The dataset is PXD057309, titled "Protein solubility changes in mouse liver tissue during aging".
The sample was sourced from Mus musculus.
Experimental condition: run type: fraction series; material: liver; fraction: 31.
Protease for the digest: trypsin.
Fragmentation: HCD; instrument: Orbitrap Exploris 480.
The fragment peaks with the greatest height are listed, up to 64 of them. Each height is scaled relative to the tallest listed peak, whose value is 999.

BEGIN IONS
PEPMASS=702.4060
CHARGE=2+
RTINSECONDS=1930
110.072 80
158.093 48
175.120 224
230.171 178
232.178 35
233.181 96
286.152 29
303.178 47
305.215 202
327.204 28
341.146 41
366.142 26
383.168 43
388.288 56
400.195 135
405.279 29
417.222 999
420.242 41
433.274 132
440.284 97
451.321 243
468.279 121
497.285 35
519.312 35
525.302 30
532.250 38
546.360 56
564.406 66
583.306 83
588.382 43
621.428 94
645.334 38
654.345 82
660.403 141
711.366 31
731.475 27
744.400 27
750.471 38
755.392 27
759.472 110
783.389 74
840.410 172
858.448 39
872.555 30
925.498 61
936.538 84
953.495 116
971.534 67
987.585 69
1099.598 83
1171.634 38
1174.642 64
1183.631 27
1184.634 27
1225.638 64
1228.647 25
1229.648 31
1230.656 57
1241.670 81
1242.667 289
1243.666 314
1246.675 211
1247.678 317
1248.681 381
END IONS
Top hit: (+304.21)-QLNVIDNQR
How sure: almost certain, 99%
Molecular formula: C53[13C]7H103N17[15N]2O19
Precursor error: +8.6 ppm
Share of listed intensity explained: 38%
Cleavages seen: 8 of 8
From protein: Rap guanine nucleotide exchange factor 4 (Rapgef4, Q9EQZ6)
Protein positions: 989-997
Observed mass: 1402.797 Da
Order not shown by the fragments: none
Annotation: 417.22 (y3+); 175.12 (y1+); 305.22 (whole tag); 660.40 (b3+); 400.20 (y3-NH3+); 433.27 (b1+); 759.47 (b4+); 987.59 (b6+); 971.53 (y8+); 546.36 (b2+); 158.09 (y1-NH3+); 303.18 (y2+); 858.45 (y7+); 532.25 (y4+); 645.33 (y5+); 872.56 (b5+); 405.28 (a1+); 286.15 (y2-NH3+); 327.20 (internal LNV); 744.40 (y6+); 731.48 (a4+)